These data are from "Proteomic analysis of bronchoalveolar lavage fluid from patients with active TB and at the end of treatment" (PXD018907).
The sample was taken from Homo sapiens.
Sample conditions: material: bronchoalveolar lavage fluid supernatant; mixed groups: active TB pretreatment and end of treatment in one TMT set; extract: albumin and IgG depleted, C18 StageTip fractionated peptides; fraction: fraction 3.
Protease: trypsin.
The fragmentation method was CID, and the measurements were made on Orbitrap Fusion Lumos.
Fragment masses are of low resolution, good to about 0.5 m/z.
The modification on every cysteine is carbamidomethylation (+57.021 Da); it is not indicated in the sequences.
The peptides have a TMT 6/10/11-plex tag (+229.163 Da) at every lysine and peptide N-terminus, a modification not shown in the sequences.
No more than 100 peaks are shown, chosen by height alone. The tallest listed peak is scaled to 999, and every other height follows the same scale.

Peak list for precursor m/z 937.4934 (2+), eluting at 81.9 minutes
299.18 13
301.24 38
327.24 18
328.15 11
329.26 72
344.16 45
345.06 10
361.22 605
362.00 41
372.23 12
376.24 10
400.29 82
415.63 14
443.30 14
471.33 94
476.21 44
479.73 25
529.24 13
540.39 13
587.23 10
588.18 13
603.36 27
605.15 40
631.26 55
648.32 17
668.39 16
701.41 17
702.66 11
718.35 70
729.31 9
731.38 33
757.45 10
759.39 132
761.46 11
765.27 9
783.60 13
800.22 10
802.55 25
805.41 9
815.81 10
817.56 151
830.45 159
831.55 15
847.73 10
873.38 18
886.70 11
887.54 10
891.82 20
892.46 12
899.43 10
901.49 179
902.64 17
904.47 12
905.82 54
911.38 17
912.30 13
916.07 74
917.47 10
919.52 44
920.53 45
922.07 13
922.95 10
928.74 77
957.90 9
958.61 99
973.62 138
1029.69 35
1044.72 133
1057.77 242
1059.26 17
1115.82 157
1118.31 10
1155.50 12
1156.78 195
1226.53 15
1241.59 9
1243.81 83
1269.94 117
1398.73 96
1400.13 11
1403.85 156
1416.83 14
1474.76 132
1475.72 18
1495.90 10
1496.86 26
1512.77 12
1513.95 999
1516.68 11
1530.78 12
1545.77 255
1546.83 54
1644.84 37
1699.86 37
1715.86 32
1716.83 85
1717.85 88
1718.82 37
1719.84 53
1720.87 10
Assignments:
* 301.24 = a1
* 329.26 = b1
* 344.16 = y2-17
* 361.22 = y2
* 400.29 = b2
* 471.33 = b3
* 476.21 = y3
* 603.36 = a4
* 605.15 = y4
* 631.26 = b4
* 718.35 = y5
* 731.38 = a5
* 759.39 = b5
* 802.55 = a6
* 817.56 = y6
* 830.45 = b6
* 831.55 = b6 iso1
* 901.49 = b7
* 902.64 = b7 iso1
* 928.74 = precursor-18(2+)
* 958.61 = b8
* 973.62 = y8
* 1029.69 = a9
* 1044.72 = y9
* 1057.77 = b9
* 1115.82 = y10
* 1156.78 = b10
* 1243.81 = y11
* 1269.94 = b11
* 1398.73 = b12
* 1403.85 = y12
* 1474.76 = y13
* 1475.72 = y13 iso1
* 1496.86 = b13-17
* 1513.95 = b13
* 1545.77 = y14
* 1546.83 = y14 iso1
* 1699.86 = b14
Proposed sequence: VAACQAAGVVIEDWR
Probability correct: 0.99
Modifications: only the fixed ones; Monoisotopic mass: 1872.9719 Da; Error: +0.2 ppm; Share of listed intensity explained: 80%; Bond coverage: 14 of 14; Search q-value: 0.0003; Protein: IgGFc-binding protein (FCGBP, Q9Y6R7); Taxon: Homo sapiens; Observed mass: 1872.972 Da; Specificity: one end was not made by the enzyme